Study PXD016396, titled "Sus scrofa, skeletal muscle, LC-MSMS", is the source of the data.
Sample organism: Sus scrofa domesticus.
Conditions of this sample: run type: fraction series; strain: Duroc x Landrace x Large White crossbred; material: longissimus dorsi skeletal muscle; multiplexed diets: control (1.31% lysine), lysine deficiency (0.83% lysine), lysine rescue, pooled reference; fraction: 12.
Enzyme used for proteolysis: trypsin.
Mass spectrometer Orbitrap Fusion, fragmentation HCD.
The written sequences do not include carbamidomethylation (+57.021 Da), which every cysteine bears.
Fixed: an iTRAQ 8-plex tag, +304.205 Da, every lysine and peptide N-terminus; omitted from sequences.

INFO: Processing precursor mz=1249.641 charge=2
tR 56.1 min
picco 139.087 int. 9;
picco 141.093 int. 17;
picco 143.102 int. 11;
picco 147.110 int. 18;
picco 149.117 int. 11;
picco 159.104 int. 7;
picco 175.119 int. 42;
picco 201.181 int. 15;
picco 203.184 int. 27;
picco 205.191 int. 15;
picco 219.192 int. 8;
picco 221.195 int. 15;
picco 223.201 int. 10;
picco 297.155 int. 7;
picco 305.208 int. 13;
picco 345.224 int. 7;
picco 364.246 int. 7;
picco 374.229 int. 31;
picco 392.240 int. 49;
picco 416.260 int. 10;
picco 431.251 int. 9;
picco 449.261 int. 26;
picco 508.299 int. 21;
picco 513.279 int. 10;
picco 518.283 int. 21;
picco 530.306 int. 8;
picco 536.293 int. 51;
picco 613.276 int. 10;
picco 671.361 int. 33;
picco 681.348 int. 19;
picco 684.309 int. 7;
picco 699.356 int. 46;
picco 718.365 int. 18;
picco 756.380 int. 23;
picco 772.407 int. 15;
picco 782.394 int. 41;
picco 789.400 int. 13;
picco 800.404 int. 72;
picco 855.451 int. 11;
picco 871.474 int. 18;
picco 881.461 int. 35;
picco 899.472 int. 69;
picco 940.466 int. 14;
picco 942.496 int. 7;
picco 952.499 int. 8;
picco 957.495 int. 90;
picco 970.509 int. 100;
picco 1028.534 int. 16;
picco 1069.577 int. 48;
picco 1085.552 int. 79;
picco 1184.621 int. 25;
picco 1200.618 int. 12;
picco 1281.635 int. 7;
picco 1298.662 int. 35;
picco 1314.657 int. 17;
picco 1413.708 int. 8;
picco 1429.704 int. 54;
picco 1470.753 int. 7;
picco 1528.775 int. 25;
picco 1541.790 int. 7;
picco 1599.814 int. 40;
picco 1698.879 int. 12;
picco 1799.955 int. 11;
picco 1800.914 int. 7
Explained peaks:
- y1, 175.119
- y3, 345.224
- y4, 416.260
- y5, 530.306
- y7, 718.365
- y8, 789.400
- y10, 957.495
- y11, 1028.534
- y12, 1085.552
- y13, 1184.621
- y14, 1298.662
- y15, 1429.704
- y16, 1528.775
- y17, 1599.814
- y18, 1698.879
- y19, 1799.955
- b1, 392.240
- b2, 449.261
- b3, 536.293
- b4, 699.356
- b5, 800.404
- b6, 899.472
- b7, 970.509
- b8, 1069.577
- b9, 1200.618
- b10, 1314.657
- b11, 1413.708
- b12, 1470.753
- b13, 1541.790
- y5-NH3, 513.279
- y10-NH3, 940.466
- y14-NH3, 1281.635
- y16-NH3 2+, 756.380
- b2-H2O, 431.251
- b3-H2O, 518.283
- b4-H2O, 681.348
- b5-H2O, 782.394
- b6-H2O, 881.461
- b7-H2O, 952.499
- a1, 364.246
- a3, 508.299
- a4, 671.361
- int(GAPA), 297.155
Putative peptide: SGSYTVAVMNVGAPAAGMNAAVR
Match probability: 99%
Chemical formula: C99[13C]7H176N31[15N]O33S2 | Calculated monoisotopic mass: 2497.2724 Da | Bond coverage: 19 of 22 | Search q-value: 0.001 | Measured neutral mass: 2497.267 Da